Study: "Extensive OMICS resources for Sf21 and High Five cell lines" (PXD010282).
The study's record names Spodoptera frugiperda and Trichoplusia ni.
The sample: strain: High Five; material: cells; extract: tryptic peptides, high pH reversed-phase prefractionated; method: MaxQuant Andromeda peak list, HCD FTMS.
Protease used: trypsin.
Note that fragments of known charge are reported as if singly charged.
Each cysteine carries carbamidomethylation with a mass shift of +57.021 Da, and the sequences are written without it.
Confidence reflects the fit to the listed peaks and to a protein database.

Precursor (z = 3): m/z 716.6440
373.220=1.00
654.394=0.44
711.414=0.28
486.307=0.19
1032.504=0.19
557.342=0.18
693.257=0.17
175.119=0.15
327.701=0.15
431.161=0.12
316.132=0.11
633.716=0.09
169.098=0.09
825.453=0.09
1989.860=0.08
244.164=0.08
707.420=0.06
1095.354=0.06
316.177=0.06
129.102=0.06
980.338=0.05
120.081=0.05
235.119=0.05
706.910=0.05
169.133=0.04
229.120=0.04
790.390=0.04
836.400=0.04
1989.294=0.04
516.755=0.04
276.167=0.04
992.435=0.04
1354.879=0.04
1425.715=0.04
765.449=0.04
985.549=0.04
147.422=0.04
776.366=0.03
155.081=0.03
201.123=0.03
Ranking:
#1 IDPAM[Oxidation]DFDGDDDNGPALPTR [strong, 90%]
Modifications: oxidation on M5 | Chemical formula: C89H134N24O36S | Calculated mass: 2146.9113 Da | Explained intensity: 71% | Bond coverage: 9 of 19
Explained peaks: {"y1": 175.119, "y2": 276.167, "y3": 373.220, "y4": 486.307, "y5": 557.342, "y6": 654.394, "y6 2+": 327.701, "y7": 711.414, "y8": 825.453, "b2": 229.120, "a2": 201.123, "GP internal": 155.081, "PA internal": 169.098, "PAM[Oxidation] internal": 316.132, "DPAM[Oxidation] internal": 431.161, "PAM[Oxidation]DFD internal": 693.257, "imm. F": 120.081}